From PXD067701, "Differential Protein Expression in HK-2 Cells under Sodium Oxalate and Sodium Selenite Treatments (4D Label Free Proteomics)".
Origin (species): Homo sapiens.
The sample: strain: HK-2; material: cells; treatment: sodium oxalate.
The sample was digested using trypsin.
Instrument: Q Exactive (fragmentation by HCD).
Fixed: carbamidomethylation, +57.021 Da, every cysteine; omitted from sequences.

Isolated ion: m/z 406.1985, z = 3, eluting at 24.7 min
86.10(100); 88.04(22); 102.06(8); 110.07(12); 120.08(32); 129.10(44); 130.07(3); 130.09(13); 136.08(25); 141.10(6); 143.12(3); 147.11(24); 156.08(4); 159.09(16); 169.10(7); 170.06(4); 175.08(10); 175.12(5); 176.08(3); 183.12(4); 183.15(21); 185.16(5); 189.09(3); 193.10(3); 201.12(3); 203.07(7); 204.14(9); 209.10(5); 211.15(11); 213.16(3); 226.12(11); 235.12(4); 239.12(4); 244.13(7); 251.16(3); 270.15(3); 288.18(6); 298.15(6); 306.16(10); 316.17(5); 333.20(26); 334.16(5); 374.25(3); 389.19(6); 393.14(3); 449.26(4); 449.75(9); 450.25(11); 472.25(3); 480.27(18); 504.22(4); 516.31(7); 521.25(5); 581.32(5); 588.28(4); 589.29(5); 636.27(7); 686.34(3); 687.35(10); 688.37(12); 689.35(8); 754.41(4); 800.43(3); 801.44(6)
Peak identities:
* 147.11 = y1
* 333.20 = y2
* 480.27 = y3
* 581.32 = y4
* 244.13 = b2
* 521.25 = b4
* 636.27 = b5
* 129.10 = y1-H2O
* 130.09 = y1-NH3
* 316.17 = y2-NH3
* 226.12 = b2-H2O
* 389.19 = b3-H2O
* 504.22 = b4-NH3
* 88.04 = a1
* 393.14 = YND internal
* 120.08 = Imm-F
* 136.08 = Imm-Y
* 159.09 = Imm-W
Best match: DKYNDTFWK
Est. probability: 99%
Could also be: n/a
Modified residues: none; Calculated monoisotopic mass: 1215.5560 Da; Mass error: +14.5 ppm; Intensity explained: 42%; Precursor neutral mass: 1215.574 Da; Peptide ends: one end was not made by the enzyme; Residues the ladder does not order: D1-K2, Y3-N4